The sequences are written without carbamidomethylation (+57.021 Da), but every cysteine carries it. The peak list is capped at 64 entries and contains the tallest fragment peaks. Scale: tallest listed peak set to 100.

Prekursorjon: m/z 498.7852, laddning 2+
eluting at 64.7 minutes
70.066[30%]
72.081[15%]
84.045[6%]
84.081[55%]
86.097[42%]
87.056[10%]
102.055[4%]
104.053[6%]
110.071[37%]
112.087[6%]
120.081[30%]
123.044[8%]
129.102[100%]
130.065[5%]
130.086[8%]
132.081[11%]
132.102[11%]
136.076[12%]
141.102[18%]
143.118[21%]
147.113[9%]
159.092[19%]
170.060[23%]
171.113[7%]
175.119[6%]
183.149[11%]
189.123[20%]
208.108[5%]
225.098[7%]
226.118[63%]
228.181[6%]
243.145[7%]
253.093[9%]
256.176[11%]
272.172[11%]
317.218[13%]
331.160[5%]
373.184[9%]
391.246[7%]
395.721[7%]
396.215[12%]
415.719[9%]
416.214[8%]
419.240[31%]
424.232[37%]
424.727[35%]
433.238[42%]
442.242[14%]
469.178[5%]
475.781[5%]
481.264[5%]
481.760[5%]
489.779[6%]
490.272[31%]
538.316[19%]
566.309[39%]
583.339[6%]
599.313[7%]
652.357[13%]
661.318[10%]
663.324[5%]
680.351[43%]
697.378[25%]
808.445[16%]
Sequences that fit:
- RVYFNKGL 99%
PTMs: none
Calculated mass: 995.5553 Da
Precursor mass error: +0.6 ppm
Share of listed intensity explained: 52%
Bond coverage: 6 of 7
Measured neutral mass: 995.556 Da
Order taken from the database: R1-V2
Peaks accounted for:
- 72.081: imm. V
- 84.081: imm. K-NH3
- 86.097: imm. L/I
- 87.056: imm. N
- 112.087: imm. R-NH3
- 120.081: imm. F
- 132.102: y1
- 136.076: imm. Y
- 171.113: y2-H2O
- 189.123: y2
- 228.181: a2
- 243.145: internal-NK
- 256.176: b2
- 317.218: y3
- 391.246: a3
- 395.721: b6-H2O++
- 396.215: b6-NH3++
- 419.240: b3
- 424.232: b7-H2O++
- 424.727: b7-NH3++
- 433.238: b7++
- 489.779: prec-H2O++
- 490.272: prec-NH3++
- 538.316: a4
- 566.309: b4
- 652.357: a5
- 663.324: b5-NH3
- 680.351: b5
- 808.445: b6

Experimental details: Species in the dataset: Homo sapiens and Mus musculus. The peptides come from proteins digested with trypsin. MS used: Q Exactive.